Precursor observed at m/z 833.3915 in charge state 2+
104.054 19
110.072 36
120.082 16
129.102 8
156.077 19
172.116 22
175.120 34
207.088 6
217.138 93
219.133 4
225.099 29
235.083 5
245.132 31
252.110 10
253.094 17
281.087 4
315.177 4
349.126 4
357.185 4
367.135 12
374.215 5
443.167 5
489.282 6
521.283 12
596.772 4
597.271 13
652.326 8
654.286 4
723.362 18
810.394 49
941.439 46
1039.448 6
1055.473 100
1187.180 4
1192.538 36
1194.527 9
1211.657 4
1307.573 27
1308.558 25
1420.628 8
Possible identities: {"M[Oxidation]VINHNMSAMFAQR": 0.99}
Modifications: oxidation on M1
Chemical formula: C69H112N22O20S3
Intensity explained: 52%
Bond coverage: 9 of 13
Neutral mass: 1664.768 Da
Explained peaks: 175.120 -> y1, 374.215 -> y3, 521.283 -> y4, 652.326 -> y5, 723.362 -> y6, 810.394 -> y7, 941.439 -> y8, 1055.473 -> y9, 1192.538 -> y10, 596.772 -> y10^2+, 357.185 -> y3-NH3, 252.110 -> int. NH, 104.054 -> imm(M), 110.072 -> imm(H), 120.082 -> imm(F)

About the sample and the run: Digestion protease: trypsin. Spectra were acquired on Q Exactive.